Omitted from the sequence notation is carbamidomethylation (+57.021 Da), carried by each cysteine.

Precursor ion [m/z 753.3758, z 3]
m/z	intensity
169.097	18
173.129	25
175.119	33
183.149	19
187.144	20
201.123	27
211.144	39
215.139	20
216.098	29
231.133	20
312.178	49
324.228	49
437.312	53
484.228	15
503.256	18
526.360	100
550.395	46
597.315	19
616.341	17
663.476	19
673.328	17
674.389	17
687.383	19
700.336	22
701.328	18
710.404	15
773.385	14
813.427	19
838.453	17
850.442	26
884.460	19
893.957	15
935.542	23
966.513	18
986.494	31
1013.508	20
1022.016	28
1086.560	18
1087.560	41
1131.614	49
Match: NTAGQDVALTAEVQQLLGDHR with a sodium ion in place of a proton (+21.982 Da) (unlocalised)
Confidence: 90%
Alternatives: n/a
Observed mass: 2257.106 Da
Fragment matches: 175.119 -> y1, 312.178 -> y2, 484.228 -> y4, 597.315 -> y5, 838.453 -> y7, 966.513 -> y8, 893.957 -> y16 2+, 986.494 -> y18 2+, 1022.016 -> y19 2+, 216.098 -> b2, 1013.508 -> y19-NH3 2+

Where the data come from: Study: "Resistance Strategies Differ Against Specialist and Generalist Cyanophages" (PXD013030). The digest was prepared with trypsin. Recorded with HCD fragmentation (instrument: Q Exactive).